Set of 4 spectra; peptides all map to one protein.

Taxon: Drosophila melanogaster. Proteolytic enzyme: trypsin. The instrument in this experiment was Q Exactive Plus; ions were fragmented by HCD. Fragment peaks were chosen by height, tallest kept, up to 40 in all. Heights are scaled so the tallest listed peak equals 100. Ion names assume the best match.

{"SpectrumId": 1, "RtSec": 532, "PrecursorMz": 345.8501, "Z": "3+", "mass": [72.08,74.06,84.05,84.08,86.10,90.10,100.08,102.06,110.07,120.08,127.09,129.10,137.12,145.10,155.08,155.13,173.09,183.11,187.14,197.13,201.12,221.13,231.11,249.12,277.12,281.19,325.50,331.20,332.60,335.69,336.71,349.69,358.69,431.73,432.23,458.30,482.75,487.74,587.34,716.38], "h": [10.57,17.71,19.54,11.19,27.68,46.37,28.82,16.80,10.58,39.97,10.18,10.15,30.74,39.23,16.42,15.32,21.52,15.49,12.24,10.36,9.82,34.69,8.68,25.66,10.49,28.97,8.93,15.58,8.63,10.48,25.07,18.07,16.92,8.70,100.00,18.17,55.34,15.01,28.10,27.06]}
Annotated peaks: 155.13 (y1) | 458.30 (y3) | 587.34 (y4) | 716.38 (y5) | 358.69 (y5^2) | 432.23 (y6^2) | 482.75 (y7^2) | 173.09 (b2) | 137.12 (y1-H2O) | 349.69 (y5-H2O^2) | 155.08 (b2-H2O) | 145.10 (a2) | 221.13 (TF-CO internal) | 231.11 (TF-H2O internal) | 249.12 (TF internal) | 277.12 (FE internal) | 74.06 (imm T) | 84.05 (imm E-H2O) | 102.06 (imm E) | 110.07 (imm H) | 120.08 (imm F)
Sequence: ATFEEHR[Label:13C(6)15N(4)]K[Label:13C(6)15N(2)]
Posterior probability: 0.99
Could also be: n/a

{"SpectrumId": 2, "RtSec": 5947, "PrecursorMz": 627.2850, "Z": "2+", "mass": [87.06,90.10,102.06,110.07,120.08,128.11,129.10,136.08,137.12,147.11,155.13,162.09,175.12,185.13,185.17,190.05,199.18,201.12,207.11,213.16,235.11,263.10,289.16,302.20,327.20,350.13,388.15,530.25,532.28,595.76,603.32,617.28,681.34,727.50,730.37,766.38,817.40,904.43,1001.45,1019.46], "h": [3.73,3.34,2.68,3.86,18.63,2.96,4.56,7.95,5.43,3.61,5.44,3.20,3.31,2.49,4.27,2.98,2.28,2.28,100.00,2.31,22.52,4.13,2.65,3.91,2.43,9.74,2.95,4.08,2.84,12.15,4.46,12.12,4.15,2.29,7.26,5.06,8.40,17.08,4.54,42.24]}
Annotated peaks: 155.13 (y1) | 302.20 (y2) | 530.25 (y3) | 617.28 (y4) | 730.37 (y5) | 817.40 (y6) | 904.43 (y7) | 1019.46 (y8) | 235.11 (b2) | 350.13 (b3) | 137.12 (y1-H2O) | 1001.45 (y8-H2O) | 207.11 (a2) | 201.12 (SI internal) | 263.10 (FD internal) | 120.08 (imm F)
Sequence: SFDSSISC[Nethylmaleimide]FK[Label:13C(6)15N(2)]
Posterior probability: 0.99
Could also be: n/a

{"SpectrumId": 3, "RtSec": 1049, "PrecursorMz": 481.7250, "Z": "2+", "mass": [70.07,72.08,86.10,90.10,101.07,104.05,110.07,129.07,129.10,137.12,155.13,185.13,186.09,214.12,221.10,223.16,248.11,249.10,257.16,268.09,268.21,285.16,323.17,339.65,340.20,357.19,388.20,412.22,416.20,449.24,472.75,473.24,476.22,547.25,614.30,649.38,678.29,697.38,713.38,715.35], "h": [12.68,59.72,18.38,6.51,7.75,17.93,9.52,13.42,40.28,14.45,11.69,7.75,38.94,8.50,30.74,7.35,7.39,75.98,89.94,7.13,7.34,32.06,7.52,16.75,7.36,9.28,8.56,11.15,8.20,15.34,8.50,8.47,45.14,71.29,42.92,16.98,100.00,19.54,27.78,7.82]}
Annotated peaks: 185.13 (y1) | 476.22 (y4) | 547.25 (y5) | 678.29 (y6) | 339.65 (y6^2) | 129.07 (b2) | 186.09 (b3) | 285.16 (b4) | 416.20 (b5) | 412.22 (y4-CH4SO) | 614.30 (y6-CH4SO) | 101.07 (a2) | 257.16 (a4) | 388.20 (a5) | 214.12 (GGV internal) | 72.08 (imm V) | 104.05 (imm M)
Sequence: AGGVMAGM[Oxidation]SR[Label:13C(6)15N(4)]
Posterior probability: 0.99
Could also be: n/a

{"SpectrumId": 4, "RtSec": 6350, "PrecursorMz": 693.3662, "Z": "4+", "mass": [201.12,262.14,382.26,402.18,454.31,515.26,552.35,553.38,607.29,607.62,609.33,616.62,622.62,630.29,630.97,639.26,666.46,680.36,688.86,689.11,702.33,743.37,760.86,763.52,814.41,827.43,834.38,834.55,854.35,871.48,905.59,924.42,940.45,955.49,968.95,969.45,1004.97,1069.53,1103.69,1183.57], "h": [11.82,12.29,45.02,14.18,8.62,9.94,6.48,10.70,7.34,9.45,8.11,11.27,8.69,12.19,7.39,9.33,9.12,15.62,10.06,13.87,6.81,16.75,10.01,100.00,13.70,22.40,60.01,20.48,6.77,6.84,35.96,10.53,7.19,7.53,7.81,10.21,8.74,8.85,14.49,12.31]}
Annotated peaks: 454.31 (y4) | 553.38 (y5) | 666.46 (y6) | 763.52 (y7) | 382.26 (y7^2) | 834.55 (y8) | 905.59 (y9) | 1103.69 (y11) | 552.35 (y11^2) | 871.48 (y17^2) | 402.18 (b3) | 515.26 (b4) | 630.29 (b5) | 743.37 (b6) | 814.41 (b7) | 760.86 (b15^2) | 834.38 (b16^2) | 622.62 (b18^3) | 968.95 (b19^2) | 702.33 (b21^3) | 940.45 (b9-H2O) | 924.42 (b18-H2O^2) | 688.86 (parent-H2O^4) | 689.11 (parent-NH3^4) | 201.12 (SL internal) | 969.45 (b19^2+i)
Sequence: YTHIDIAGSAGEHPAM[Oxidation]PTAAPLVSLVK[Label:13C(6)15N(2)]
Posterior probability: 0.99
Could also be: n/a

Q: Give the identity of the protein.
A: Dipeptidase B, isoform A (Dip-B, Q9VFQ9).

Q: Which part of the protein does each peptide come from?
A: ATFEEHRK (39-46), SFDSSISCFK (50-59), AGGVMAGMSR (269-278), YTHIDIAGSAGEHPAMPTAAPLVSLVK (477-503).

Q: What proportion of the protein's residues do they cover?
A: covered=55; length=508 residues; coverage=11%